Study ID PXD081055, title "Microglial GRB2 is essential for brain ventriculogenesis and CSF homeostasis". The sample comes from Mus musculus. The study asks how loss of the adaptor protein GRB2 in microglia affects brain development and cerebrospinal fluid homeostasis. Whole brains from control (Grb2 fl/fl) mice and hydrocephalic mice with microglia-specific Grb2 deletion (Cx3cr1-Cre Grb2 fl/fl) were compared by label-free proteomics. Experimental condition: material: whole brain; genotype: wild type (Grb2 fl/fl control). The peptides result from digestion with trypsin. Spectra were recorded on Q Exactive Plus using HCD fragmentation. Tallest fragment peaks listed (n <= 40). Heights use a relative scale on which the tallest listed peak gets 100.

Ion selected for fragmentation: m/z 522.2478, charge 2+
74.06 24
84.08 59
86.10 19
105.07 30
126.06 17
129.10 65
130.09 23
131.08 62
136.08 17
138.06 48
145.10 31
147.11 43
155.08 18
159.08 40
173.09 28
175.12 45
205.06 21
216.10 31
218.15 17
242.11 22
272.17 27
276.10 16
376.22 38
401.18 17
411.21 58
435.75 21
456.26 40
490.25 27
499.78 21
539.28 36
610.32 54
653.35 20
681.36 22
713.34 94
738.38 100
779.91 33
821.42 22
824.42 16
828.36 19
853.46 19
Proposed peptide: SAM[Oxidation]GAAYGTAK, probability 99%
Modifications: oxidation on M3
Precursor error: +5.5 ppm
Measured neutral mass: 1042.481 Da
Peptide ends: one end was not made by the enzyme
Residues whose order the peaks leave open: S1-A2, G8-T9
Matched peaks:
  74.06 immonium T
  84.08 immonium K-NH3
  129.10 y1-H2O
  130.09 y1-NH3
  131.08 a2
  136.08 immonium Y
  147.11 y1
  159.08 b2
  218.15 y2
  242.11 b3-CH4SO
  276.10 int(AM[Oxidation]G)
  376.22 y4
  490.25 precursor-CH4SO²⁺
  539.28 y5
  610.32 y6
  681.36 y7
  738.38 y8
  821.42 y9-CH4SO